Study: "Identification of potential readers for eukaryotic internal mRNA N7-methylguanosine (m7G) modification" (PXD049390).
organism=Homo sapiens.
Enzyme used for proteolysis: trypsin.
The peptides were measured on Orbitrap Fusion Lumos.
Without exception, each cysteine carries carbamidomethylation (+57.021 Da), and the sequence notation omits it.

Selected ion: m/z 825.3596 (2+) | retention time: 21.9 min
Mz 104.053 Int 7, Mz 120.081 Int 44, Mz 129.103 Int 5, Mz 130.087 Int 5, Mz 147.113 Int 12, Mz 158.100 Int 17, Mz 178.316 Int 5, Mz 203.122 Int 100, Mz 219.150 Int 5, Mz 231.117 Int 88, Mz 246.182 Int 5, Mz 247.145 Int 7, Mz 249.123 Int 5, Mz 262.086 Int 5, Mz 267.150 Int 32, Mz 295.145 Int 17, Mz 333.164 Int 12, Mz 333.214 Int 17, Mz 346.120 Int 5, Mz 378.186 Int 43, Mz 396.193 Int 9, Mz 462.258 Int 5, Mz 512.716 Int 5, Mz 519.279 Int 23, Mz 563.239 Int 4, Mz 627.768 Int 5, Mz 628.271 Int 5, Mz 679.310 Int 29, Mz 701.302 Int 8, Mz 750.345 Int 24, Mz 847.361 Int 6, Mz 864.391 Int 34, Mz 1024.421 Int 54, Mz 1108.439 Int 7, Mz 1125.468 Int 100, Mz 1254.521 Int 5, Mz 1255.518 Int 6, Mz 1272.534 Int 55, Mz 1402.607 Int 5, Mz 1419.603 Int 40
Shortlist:
* MVFFTCNACGESVK, probability 99%
Modifications: only the fixed ones
Molecular formula: C70H108N18O22S3
Protein: Cell growth-regulating nucleolar protein (LYAR, Q9NX58)
Protein's organism: Homo sapiens
Peaks accounted for:
1125.468,y10+
203.122,a2+
231.117,b2+
1272.534,y11+
1024.421,y9+
120.081,Imm-F
378.186,b3+
1419.603,y12+
864.391,y8+
267.150,FF-CO internal
679.310,y6+
750.345,y7+
519.279,y5+
295.145,FF internal
333.214,y3+
147.113,y1+
396.193,FFT internal
701.302,y12-H2O++
1108.439,y10-NH3+
247.145,VF internal
104.053,Imm-M
1255.518,y11-NH3+
847.361,y8-NH3+
462.258,y4+
130.087,y1-NH3+
628.271,y11-H2O++ iso1
262.086,TC internal
219.150,VF-CO internal
627.768,y11-H2O++
512.716,y9++
129.103,y1-H2O+
249.123,FT internal
1254.521,y11-H2O+
346.120,CNA internal
246.182,y2+
563.239,y10++